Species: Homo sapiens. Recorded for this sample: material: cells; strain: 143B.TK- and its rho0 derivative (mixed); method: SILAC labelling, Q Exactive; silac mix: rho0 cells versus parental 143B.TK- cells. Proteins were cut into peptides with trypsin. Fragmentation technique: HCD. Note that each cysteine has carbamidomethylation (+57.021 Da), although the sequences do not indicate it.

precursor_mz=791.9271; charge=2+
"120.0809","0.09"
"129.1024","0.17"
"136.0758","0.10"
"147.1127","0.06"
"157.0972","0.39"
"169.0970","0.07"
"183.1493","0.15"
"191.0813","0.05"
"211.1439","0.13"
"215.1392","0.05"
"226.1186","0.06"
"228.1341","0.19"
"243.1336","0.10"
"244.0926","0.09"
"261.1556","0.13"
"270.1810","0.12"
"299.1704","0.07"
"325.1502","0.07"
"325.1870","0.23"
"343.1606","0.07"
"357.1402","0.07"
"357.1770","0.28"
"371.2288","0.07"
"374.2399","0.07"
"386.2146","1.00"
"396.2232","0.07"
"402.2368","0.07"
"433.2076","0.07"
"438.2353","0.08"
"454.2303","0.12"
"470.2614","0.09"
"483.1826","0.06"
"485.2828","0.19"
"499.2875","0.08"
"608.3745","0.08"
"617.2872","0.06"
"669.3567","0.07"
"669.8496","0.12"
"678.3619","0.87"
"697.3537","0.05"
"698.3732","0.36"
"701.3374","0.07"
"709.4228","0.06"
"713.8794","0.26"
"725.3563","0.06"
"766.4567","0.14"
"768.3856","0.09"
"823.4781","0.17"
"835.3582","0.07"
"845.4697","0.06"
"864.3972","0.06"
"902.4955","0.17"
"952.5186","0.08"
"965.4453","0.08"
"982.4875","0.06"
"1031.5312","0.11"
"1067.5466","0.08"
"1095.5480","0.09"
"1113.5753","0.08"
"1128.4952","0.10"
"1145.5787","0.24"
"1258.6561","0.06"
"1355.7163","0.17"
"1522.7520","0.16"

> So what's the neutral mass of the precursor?
M = (m/z − 1.00728) × 2 = 1581.840 Da.

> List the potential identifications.
[Carbamyl]-LAPLNEGGTAELLNK
Estimated probability: 0.99

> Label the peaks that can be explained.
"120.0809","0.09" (none)
"129.1024","0.17" (a1)
"136.0758","0.10" (none)
"147.1127","0.06" (y1)
"157.0972","0.39" (b1)
"169.0970","0.07" (int(AP))
"183.1493","0.15" (int(PL-28))
"191.0813","0.05" (none)
"211.1439","0.13" (int(PL))
"215.1392","0.05" (int(EL-28))
"226.1186","0.06" (none)
"228.1341","0.19" (b2)
"243.1336","0.10" (int(EL))
"244.0926","0.09" (int(NE))
"261.1556","0.13" (y2)
"270.1810","0.12" (none)
"299.1704","0.07" (none)
"325.1502","0.07" (none)
"325.1870","0.23" (b3)
"343.1606","0.07" (none)
"357.1402","0.07" (none)
"357.1770","0.28" (int(LNE))
"371.2288","0.07" (none)
"374.2399","0.07" (y3)
"386.2146","1.00" (y7-17(2+))
"396.2232","0.07" (int(APLN))
"402.2368","0.07" (none)
"433.2076","0.07" (none)
"438.2353","0.08" (none)
"454.2303","0.12" (int(PLNE))
"470.2614","0.09" (int(ELLN))
"483.1826","0.06" (none)
"485.2828","0.19" (none)
"499.2875","0.08" (none)
"608.3745","0.08" (none)
"617.2872","0.06" (none)
"669.3567","0.07" (y13-18(2+))
"669.8496","0.12" (y13-17(2+))
"678.3619","0.87" (y13(2+))
"697.3537","0.05" (none)
"698.3732","0.36" (none)
"701.3374","0.07" (none)
"709.4228","0.06" (none)
"713.8794","0.26" (y14(2+))
"725.3563","0.06" (none)
"766.4567","0.14" (none)
"768.3856","0.09" (none)
"823.4781","0.17" (none)
"835.3582","0.07" (none)
"845.4697","0.06" (y8)
"864.3972","0.06" (none)
"902.4955","0.17" (y9)
"952.5186","0.08" (none)
"965.4453","0.08" (none)
"982.4875","0.06" (none)
"1031.5312","0.11" (y10)
"1067.5466","0.08" (none)
"1095.5480","0.09" (none)
"1113.5753","0.08" (none)
"1128.4952","0.10" (none)
"1145.5787","0.24" (y11)
"1258.6561","0.06" (y12)
"1355.7163","0.17" (y13)
"1522.7520","0.16" (none)

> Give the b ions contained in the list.
b1, b2 and b3.

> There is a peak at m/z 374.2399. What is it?
Ion: y3. m/z: 374.2399. Corresponds to the last 3 residues (LNK), charge 1+.